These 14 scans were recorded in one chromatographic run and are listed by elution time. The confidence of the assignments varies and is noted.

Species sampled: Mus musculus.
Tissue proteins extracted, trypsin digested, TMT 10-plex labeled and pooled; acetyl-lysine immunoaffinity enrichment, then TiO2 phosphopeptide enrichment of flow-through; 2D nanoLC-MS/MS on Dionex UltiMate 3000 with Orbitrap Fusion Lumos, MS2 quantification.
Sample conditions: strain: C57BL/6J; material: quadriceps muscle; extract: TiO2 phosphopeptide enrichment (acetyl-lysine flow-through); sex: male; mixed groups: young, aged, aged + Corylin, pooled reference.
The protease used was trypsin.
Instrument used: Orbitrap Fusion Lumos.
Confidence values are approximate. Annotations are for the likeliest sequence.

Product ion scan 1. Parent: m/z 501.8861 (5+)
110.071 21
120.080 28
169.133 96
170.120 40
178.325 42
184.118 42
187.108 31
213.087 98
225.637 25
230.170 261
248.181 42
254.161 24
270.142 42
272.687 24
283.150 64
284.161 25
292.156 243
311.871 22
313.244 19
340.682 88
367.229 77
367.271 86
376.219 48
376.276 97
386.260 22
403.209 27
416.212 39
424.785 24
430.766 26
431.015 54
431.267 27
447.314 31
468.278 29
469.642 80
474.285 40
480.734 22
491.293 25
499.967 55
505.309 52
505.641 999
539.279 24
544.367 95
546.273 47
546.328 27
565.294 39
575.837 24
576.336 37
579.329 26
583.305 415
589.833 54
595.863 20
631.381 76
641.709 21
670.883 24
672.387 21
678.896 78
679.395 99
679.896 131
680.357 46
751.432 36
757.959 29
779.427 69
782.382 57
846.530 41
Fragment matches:
mz,ion
376.276,y1 +K(+229.16)
367.271,y2++ +K(+229.16)
424.785,y3++ +D
546.328,y5++ +NQ(+0.98)
595.863,y6++ +V
631.381,y7++ +A
757.959,y9++ +PR
505.641,y9+++
576.336,y11+++ +PD
641.709,y13+++ +PV
367.229,b1 +(+229.16)-H
184.118,b1++
468.278,b2 +T
583.305,b3 +D
292.156,b3++
680.357,b4 +P
340.682,b4++
779.427,b5 +V
225.637,b2-H2O++
565.294,b3-H2O
283.150,b3-H2O++
751.432,a5
213.087,int(DP)
254.161,int(PR)
110.071,H immonium
230.170,intact tag
Matches:
- (+229.16)-HTDPVPDPRAVNQ(+0.98)DK(+229.16)K(+229.16) [0.65]
- (+229.16)-HTDPVPDPRAVN(+0.98)QDK(+229.16)K(+229.16) [0.30]

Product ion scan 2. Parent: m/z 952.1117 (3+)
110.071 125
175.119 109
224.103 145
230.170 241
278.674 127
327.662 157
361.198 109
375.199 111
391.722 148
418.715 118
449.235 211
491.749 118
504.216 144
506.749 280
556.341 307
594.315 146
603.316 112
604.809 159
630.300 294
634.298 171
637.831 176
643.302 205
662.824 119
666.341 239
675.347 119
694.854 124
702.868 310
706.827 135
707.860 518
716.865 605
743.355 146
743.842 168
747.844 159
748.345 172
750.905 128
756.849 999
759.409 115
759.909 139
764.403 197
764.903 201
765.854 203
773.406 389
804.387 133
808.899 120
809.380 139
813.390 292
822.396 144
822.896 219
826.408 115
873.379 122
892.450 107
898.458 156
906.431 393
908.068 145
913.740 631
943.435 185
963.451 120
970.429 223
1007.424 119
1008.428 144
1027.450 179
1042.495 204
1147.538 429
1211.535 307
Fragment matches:
mz,ion
873.379,y8
970.429,y9 +P
1027.450,y10 +G
1211.535,y12 +PS
327.662,b3++ +(+229.16)-S(+79.97)RT
491.749,b6++ +LSQ
643.302,b9++ +SSE
765.854,b12++ +SGT
822.396,b13++ +L
809.380,y8-CH4SO
906.431,y9-CH4SO
963.451,y10-CH4SO
1147.538,y12-CH4SO
556.341,b3-H3PO4
278.674,b3-H3PO4++
375.199,b4-H2O++
418.715,b5-H2O++
594.315,b9-H3PO4++
634.298,b9-H2O++
637.831,b10-H3PO4++
666.341,b11-H3PO4++
716.865,b12-H3PO4++
756.849,b12-H2O++
773.406,b13-H3PO4++
813.390,b13-H2O++
110.071,H immonium
230.170,intact tag
822.896,b13++ isotope
Matches:
- (+229.16)-S(+79.97)RTLSQSSESGTLPSGPPGHTM(+15.99)EVS [0.70]
- (+229.16)-SRT(+79.97)LSQSSESGTLPSGPPGHTM(+15.99)EVS [0.15]

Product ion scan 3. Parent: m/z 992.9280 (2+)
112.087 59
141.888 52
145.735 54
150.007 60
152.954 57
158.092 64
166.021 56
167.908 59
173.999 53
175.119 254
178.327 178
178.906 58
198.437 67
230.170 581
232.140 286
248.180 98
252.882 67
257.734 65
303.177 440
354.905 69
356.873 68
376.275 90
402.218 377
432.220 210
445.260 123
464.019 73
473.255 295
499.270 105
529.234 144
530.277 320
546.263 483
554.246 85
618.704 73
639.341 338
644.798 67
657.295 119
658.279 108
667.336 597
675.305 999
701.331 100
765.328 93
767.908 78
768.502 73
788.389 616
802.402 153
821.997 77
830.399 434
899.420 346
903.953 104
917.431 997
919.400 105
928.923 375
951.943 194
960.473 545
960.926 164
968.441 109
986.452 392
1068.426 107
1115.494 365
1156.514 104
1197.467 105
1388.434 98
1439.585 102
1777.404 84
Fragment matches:
mz,ion
175.119,y1 +R
232.140,y2 +G
303.177,y3 +A
432.220,y4 +E
546.263,y5 +N
675.305,y6 +E
788.389,y7 +I
402.218,b2 +(+229.16)-GD
473.255,b3 +A
530.277,b4 +G
667.336,b5 +H
830.399,b6 +Y
917.431,b7 +S
1068.426,b8 +C(+47.98)
1197.467,b9 +E
1439.585,b11 +IE
158.092,y1-NH3
529.234,y5-NH3
657.295,y6-H2O
658.279,y6-NH3
899.420,b7-H2O
445.260,a3
639.341,a5
802.402,a6
112.087,R-NH3 immonium
230.170,intact tag
Matches:
- (+229.16)-GDAGHYSC(+47.98)EIENEAGR [0.85]

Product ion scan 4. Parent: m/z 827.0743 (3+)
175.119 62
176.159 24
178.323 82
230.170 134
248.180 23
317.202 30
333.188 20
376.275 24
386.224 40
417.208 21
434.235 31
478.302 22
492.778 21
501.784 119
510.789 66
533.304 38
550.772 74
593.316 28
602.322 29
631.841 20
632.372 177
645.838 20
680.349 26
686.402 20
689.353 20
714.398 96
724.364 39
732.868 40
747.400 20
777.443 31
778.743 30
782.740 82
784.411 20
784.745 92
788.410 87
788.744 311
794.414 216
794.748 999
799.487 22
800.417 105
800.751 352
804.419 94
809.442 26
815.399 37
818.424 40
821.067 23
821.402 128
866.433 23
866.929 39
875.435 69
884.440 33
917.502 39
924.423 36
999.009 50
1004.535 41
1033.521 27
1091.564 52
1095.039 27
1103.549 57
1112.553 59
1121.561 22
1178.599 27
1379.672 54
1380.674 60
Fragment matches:
mz,ion
175.119,y1 +R
333.188,y3 +GT
434.235,y4 +T
533.304,y5 +V
632.372,y6 +V
747.400,y7 +D
804.419,y8 +G
917.502,y9 +L
1004.535,y10 +S
1091.564,y11 +S
1178.599,y12 +S
1379.672,y14 +NS
317.202,b1 +(+229.16)-S
550.772,b6++
924.423,b14++
417.208,y4-NH3
386.224,b2-H3PO4
501.784,b6-H3PO4++
602.322,b8-H3PO4++
645.838,b9-H3PO4++
689.353,b10-H3PO4++
732.868,b11-H3PO4++
875.435,b14-H3PO4++
794.414,parent-H3PO4+++
821.067,parent-H2O+++
821.402,parent-NH3+++
230.170,intact tag
1380.674,y14 isotope
Matches:
- (+229.16)-SS(+79.97)K(+229.16)SGDNSSSSLGDVVTGTR [0.65]
- (+229.16)-SSK(+229.16)S(+79.97)GDNSSSSLGDVVTGTR [0.25]
- (+229.16)-S(+79.97)SK(+229.16)SGDNSSSSLGDVVTGTR [0.05]

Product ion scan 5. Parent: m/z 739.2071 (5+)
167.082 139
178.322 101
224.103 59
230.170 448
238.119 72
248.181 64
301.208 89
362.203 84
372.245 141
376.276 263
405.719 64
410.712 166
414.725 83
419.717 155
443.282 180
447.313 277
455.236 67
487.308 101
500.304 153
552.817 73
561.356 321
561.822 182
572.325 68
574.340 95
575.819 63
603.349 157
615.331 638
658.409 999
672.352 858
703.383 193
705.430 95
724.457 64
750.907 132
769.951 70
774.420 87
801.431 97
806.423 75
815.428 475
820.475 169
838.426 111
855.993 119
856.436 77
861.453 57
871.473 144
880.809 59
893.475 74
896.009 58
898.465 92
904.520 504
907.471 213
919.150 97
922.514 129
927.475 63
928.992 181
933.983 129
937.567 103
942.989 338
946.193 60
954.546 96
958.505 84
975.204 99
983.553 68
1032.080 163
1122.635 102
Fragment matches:
mz,ion
376.276,y1 +K(+229.16)
447.313,y2 +A
561.356,y3 +N
658.409,y4 +P
937.567,y7 +LS(-18.01)P
705.430,y9++ +K(+229.16)D
769.951,y10++ +E
820.475,y11++ +T
855.993,y12++ +A
904.520,y13++ +P
603.349,y13+++
983.553,y15++ +SA
1032.080,y16++ +P
922.514,y20+++
946.193,y21+++ +A
975.204,y22+++ +S
301.208,b1 +(+229.16)-A
372.245,b2 +A
443.282,b3 +A
500.304,b4 +G
615.331,b5 +D
672.352,b6 +G
856.436,b8 +PS
927.475,b9 +A
750.907,b12++ +SEK(+229.16)
815.428,b13++ +E
907.471,b15++ +PS
942.989,b16++ +A
880.809,b21+++
919.150,b22+++ +D
896.009,y13-NH3++
838.426,b8-H2O
806.423,b13-H2O++
898.465,b15-H2O++
933.983,b16-H2O++
167.082,int(S(-18.01)P)
487.308,int(EK(+229.16))
574.340,int(SEK(+229.16))
703.383,int(SEK(+229.16)E)
871.473,int(PATEK(+229.16)D)
230.170,intact tag
Matches:
- (+229.16)-AAAGDGPSASEK(+229.16)EPSAPATEK(+229.16)DLS(-18.01)PPNAK(+229.16) [0.85]

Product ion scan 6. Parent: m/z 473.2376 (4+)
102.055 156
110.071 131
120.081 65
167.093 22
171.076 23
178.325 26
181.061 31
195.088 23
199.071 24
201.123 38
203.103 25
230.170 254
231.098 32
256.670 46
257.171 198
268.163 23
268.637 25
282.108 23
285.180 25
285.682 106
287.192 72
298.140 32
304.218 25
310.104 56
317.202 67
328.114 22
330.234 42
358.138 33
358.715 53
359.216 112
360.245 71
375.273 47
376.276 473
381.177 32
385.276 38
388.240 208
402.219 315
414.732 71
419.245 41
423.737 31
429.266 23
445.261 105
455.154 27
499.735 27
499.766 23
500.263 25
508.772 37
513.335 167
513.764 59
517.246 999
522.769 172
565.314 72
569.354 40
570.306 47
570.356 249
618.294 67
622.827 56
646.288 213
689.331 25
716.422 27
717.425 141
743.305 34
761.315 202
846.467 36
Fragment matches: no assignments
Matches: no peptide assigned

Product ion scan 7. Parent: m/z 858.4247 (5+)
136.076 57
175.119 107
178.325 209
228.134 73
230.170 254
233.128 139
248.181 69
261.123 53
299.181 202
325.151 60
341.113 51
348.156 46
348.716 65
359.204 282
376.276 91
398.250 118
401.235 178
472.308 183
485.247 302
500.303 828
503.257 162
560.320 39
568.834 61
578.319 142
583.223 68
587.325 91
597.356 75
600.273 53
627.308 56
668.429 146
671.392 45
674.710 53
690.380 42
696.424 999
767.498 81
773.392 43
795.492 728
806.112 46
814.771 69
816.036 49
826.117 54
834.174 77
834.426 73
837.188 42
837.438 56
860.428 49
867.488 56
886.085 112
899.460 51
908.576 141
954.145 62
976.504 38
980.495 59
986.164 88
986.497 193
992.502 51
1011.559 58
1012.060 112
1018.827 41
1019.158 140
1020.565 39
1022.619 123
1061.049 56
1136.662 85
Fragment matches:
mz,ion
175.119,y1 +R
359.204,y3 +PS
503.257,y5 +GS
587.325,y9++
401.235,b2 +(+229.16)-GN
500.303,b3 +V
597.356,b4 +P
696.424,b5 +V
795.492,b6 +V
908.576,b7 +L
1022.619,b8 +N
1136.662,b9 +N
485.247,y5-H2O
600.273,y6-H2O
578.319,y9-H2O++
976.504,y14-H2O++
1020.565,y16-H3PO4++
1061.049,y16-NH3++
472.308,a3
668.429,a5
767.498,a6
228.134,int(LN)
233.128,int(PY-CO)
261.123,int(PY)
348.156,int(PYS)
671.392,int(PTK(+229.16)N(+0.98))
136.076,Y immonium
230.170,intact tag
Matches:
- (+229.16)-GNVPVVLNNPYSENEQS(+79.97)PAS(+79.97)GK(+229.16)QSPTK(+229.16)N(+0.98)GSPSR [0.70]

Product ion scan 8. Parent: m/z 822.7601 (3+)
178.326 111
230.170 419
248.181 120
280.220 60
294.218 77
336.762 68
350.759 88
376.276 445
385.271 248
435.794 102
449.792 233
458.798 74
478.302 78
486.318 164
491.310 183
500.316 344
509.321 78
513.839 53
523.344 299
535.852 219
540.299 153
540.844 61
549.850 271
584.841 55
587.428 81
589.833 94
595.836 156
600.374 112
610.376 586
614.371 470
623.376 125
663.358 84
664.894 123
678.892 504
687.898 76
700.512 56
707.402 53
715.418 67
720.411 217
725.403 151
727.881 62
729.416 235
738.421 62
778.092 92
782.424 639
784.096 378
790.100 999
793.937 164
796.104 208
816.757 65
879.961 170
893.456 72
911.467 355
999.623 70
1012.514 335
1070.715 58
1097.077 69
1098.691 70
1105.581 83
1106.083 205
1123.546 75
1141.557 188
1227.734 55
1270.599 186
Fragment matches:
mz,ion
376.276,y1 +K(+229.16)
523.344,y2 +F
610.376,y3 +S
587.428,b1 +(+229.16)-K(+229.16)
294.218,b1++
700.512,b2 +L
350.759,b2++
663.358,b7++
727.881,b8++ +E
893.456,y6-NH3
1123.546,y8-NH3
385.271,b3-H3PO4++
449.792,b4-H3PO4++
999.623,b5-H3PO4
500.316,b5-H3PO4++
540.299,b5-H2O++
1098.691,b6-H3PO4
549.850,b6-H3PO4++
589.833,b6-H2O++
1227.734,b7-H3PO4
614.371,b7-H3PO4++
678.892,b8-H3PO4++
729.416,b9-H3PO4++
793.937,b10-H3PO4++
816.757,parent-NH3+++
230.170,intact tag
Matches:
- (+229.16)-K(+229.16)LS(+79.97)ETVEETEGNSFK(+229.16) selected as M+1 [0.80]

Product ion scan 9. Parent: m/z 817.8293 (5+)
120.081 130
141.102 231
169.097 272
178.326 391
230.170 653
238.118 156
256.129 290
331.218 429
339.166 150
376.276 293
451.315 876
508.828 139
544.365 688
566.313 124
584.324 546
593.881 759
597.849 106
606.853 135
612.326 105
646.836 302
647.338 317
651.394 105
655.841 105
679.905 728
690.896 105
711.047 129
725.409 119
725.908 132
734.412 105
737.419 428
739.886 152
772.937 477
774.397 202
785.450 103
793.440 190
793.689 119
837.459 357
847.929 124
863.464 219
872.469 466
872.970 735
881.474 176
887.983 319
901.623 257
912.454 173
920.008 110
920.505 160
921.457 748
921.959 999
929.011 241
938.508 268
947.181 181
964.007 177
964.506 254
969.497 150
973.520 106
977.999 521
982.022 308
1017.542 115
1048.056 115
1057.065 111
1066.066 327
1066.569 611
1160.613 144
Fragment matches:
mz,ion
376.276,y1 +K(+229.16)
544.365,y3 +PA
901.623,y4 +K(+229.16)
451.315,y4++
508.828,y5++ +N(+0.98)
593.881,y7++ +GL
651.394,y8++ +D
679.905,y9++ +G
737.419,y10++ +D
772.937,y11++ +A
837.459,y12++ +E
887.983,y13++ +T
938.508,y14++ +T
982.022,y15++ +S
1017.542,y16++ +A
1066.066,y17++ +P
711.047,y17+++
331.218,b1 +(+229.16)-T
612.326,b7++
655.841,b8++ +S
739.886,b10++ +PA
921.457,b13++ +SFE
977.999,b14++ +I
1057.065,y17-H2O++
584.324,b4-H3PO4
606.853,b8-H3PO4++
646.836,b8-H2O++
690.896,b10-H3PO4++
734.412,b11-H3PO4++
774.397,b11-H2O++
847.929,b12-H2O++
872.469,b13-H3PO4++
912.454,b13-H2O++
929.011,b14-H3PO4++
141.102,int(PA-CO)
169.097,int(PA)
238.118,int(SPA-H2O)
256.129,int(SPA)
120.081,F immonium
230.170,intact tag
647.338,b8-H2O++ isotope
872.970,b13-H3PO4++ isotope
921.959,b13++ isotope
1066.569,y17++ isotope
Matches:
- (+229.16)-TPSS(+79.97)PSK(+229.16)SPASFEIPASTTEADGDGLN(+0.98)K(+229.16)PAK(+229.16) [0.90]

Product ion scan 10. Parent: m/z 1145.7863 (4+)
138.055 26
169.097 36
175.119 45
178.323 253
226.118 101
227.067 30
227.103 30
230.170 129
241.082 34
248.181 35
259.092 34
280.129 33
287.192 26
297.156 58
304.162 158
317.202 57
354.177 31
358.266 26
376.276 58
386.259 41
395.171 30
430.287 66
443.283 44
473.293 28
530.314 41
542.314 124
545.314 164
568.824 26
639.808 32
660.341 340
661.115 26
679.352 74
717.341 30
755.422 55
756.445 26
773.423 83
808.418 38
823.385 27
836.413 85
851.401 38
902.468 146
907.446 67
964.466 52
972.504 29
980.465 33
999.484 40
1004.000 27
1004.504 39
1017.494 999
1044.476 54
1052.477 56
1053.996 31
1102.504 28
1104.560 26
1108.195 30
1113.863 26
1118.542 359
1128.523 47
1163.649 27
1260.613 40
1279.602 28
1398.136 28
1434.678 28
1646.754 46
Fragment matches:
mz,ion
175.119,y1 +R
304.162,y2 +E
395.171,y9+++
287.192,b1 +(+229.16)-G
386.259,b2 +V
473.293,b3 +S
836.413,b6 +S(+79.97)PV
907.446,b7 +A
964.466,b8 +G
1260.613,b11 +PAQ
542.314,b4-H3PO4
358.266,a2
808.418,a6
230.170,intact tag
Matches:
- (+229.16)-GVSS(+79.97)PVAGPAQPPPWPQPAPWSQPAFYDSSEQIAS(+79.97)RDER selected as M+1 [0.20]
- (+229.16)-GVSS(+79.97)PVAGPAQPPPWPQPAPWSQPAFY(+79.97)DSSEQIASRDER selected as M+1 [0.20]
- (+229.16)-GVSS(+79.97)PVAGPAQPPPWPQPAPWS(+79.97)QPAFYDSSEQIASRDER selected as M+1 [0.15]
- (+229.16)-GVSS(+79.97)PVAGPAQPPPWPQPAPWSQPAFYDS(+79.97)SEQIASRDER selected as M+1 [0.15]

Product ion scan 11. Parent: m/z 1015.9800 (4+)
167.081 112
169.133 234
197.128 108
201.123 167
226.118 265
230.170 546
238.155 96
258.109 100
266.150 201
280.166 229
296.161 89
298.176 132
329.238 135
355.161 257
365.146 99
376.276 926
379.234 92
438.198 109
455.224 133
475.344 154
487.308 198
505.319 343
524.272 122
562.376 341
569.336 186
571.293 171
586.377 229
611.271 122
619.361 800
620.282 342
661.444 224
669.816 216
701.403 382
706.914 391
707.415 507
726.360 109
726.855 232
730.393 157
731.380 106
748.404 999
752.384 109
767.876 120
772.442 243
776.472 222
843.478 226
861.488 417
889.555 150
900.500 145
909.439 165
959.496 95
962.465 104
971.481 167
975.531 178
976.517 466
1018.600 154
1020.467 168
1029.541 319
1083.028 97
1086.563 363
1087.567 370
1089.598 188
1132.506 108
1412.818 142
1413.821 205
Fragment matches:
mz,ion
376.276,y1 +K(+229.16)
505.319,y2 +E
619.361,y3 +N
748.404,y4 +E
861.488,y5 +I
976.517,y6 +N(+0.98)
1089.598,y7 +L
909.439,b5
455.224,b5++
620.282,b8++ +SQD
669.816,b9++ +V
726.360,b10++ +L
487.308,y2-H2O
730.393,y4-H2O
731.380,y4-NH3
843.478,y5-H2O
959.496,y6-NH3
569.336,b3-H3PO4
571.293,b8-H3PO4++
611.271,b8-H2O++
767.876,b11-H2O++
169.133,int(PV-CO)
197.128,int(PV)
201.123,int(SI)
258.109,int(QE)
280.166,int(PSI-H2O)
298.176,int(PSI)
230.170,intact tag
Matches:
- (+229.16)-RNS(+79.97)LESQDVLTNQEDGPSISES(+79.97)PVLN(+0.98)IENEK(+229.16) [0.90]

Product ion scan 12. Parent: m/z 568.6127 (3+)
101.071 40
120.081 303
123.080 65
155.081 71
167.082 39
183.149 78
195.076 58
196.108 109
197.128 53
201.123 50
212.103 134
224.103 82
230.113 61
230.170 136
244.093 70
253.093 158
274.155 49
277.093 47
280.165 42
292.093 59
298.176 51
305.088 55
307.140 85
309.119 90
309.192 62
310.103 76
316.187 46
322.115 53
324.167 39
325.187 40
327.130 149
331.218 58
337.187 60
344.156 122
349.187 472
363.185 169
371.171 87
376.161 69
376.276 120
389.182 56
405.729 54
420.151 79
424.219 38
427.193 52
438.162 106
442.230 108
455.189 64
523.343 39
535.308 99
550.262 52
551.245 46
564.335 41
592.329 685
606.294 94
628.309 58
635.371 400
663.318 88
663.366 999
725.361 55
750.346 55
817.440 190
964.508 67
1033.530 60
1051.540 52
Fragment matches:
mz,ion
316.187,y3 +PLS
331.218,b1 +(+229.16)-T
535.308,b3 +FG
592.329,b4 +G
663.366,b5 +A
817.440,b7 +PG
964.508,b8 +F
1051.540,b9 +S
201.123,y2-H2O
298.176,y3-H2O
442.230,y5-H3PO4
1033.530,b9-H2O
564.335,a4
635.371,a5
389.182,int(PGFS)
120.081,F immonium
230.170,intact tag
Matches:
- (+229.16)-TFGGAPGFSLGS(+79.97)PLS [0.95]

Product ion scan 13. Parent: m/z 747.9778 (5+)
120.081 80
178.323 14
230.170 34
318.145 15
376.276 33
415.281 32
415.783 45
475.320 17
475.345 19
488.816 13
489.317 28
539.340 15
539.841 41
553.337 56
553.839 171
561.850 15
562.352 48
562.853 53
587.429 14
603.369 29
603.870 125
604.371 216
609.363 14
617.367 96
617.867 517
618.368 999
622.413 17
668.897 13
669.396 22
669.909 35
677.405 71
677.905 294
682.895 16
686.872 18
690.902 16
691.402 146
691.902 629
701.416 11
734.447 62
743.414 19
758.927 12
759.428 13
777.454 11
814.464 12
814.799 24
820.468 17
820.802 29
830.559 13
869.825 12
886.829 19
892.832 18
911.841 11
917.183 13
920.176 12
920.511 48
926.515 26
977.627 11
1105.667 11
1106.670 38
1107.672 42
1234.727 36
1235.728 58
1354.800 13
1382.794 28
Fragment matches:
mz,ion
376.276,y1 +K(+229.16)
415.281,b3++ +(+229.16)-IK(+229.16)E
1105.667,b5 +EF
553.337,b5++
617.367,b6++ +Q
690.902,b7++ +F
120.081,F immonium
230.170,intact tag
415.783,b3++ isotope
553.839,b5++ isotope
617.867,b6++ isotope
618.368,b6++ 2nd isotope
691.402,b7++ isotope
691.902,b7++ 2nd isotope
1106.670,b5 isotope
1107.672,b5 2nd isotope
Matches:
- (+229.16)-IK(+229.16)EEFQFLQAQY(+79.97)HS(+79.97)LK(+229.16)LEC(+45.99)EK(+229.16) selected as M+2 [0.15]
- (+229.16)-IK(+229.16)EEFQFLQAQ(+0.98)Y(+79.97)HS(+79.97)LK(+229.16)LEC(+45.99)EK(+229.16) selected as M+1 [0.10]
- (+229.16)-IK(+229.16)EEFQFLQ(+0.98)AQY(+79.97)HS(+79.97)LK(+229.16)LEC(+45.99)EK(+229.16) selected as M+1 [0.05]

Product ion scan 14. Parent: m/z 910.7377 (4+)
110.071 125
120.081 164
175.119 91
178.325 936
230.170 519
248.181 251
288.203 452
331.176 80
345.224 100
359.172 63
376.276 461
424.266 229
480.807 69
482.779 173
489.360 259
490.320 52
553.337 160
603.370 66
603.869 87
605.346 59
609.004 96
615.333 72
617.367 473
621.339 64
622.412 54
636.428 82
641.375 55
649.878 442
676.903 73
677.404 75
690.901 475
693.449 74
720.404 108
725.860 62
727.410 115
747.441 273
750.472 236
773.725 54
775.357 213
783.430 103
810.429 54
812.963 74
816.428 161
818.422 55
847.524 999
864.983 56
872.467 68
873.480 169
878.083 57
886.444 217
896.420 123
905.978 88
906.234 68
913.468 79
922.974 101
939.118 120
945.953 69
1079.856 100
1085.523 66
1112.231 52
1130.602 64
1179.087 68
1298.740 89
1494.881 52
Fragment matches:
mz,ion
376.276,y1 +K(+229.16)
489.360,y2 +I
636.428,y3 +F
693.449,y4 +G
750.472,y5 +G
847.524,y6 +P
424.266,y6++
480.807,y7++ +I
872.467,b5
1298.740,b7-H3PO4
649.878,b7-H3PO4++
905.978,parent-H2O++++
906.234,parent-NH3++++
359.172,int(PGGF)
120.081,F immonium
230.170,intact tag
Matches:
- (+229.16)-IREEDK(+229.16)S(+79.97)PPPSS(+79.97)PPPLFSVIPGGFIK(+229.16) selected as M+1 [0.65]
- (+229.16)-IREEDK(+229.16)S(+79.97)PPPS(+79.97)SPPPLFSVIPGGFIK(+229.16) selected as M+1 [0.15]
- (+229.16)-IREEDK(+229.16)S(+79.97)PPPSSPPPLFS(+79.97)VIPGGFIK(+229.16) selected as M+1 [0.10]